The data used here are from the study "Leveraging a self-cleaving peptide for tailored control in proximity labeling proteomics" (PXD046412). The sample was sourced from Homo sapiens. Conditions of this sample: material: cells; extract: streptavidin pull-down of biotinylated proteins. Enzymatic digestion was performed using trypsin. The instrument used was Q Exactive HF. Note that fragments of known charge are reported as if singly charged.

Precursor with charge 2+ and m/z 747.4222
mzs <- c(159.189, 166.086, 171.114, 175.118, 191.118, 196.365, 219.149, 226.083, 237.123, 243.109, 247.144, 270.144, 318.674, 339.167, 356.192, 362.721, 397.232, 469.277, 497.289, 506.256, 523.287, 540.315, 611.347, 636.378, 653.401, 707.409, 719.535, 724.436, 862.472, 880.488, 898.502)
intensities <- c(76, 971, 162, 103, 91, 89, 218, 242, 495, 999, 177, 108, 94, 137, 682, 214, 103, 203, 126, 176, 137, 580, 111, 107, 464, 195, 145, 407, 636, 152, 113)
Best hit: NQLLAIASSLFVAF
Est. probability: 0.99
Competing matches: none in contention
PTMs: none
Formula: C71H112N16O19
Monoisotopic mass: 1492.8290 Da
Mass error: +0.6 ppm
Matched intensity: 76%
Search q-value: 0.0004
Protein's organism: Homo sapiens
Specificity: one end was not made by the enzyme
Ions assigned: 166.086 is y1, 237.123 is y2, 243.109 is b2, 356.192 is b3, 469.277 is b4, 540.315 is b5, 653.401 is b6, 724.436 is b7, 898.502 is b9, 226.083 is b2-NH3, 339.167 is b3-NH3, 523.287 is b5-NH3, 636.378 is b6-NH3, 707.409 is b7-NH3, 880.488 is b9-H2O, 171.114 is internal-VA, 219.149 is internal-FV-CO, 247.144 is internal-FV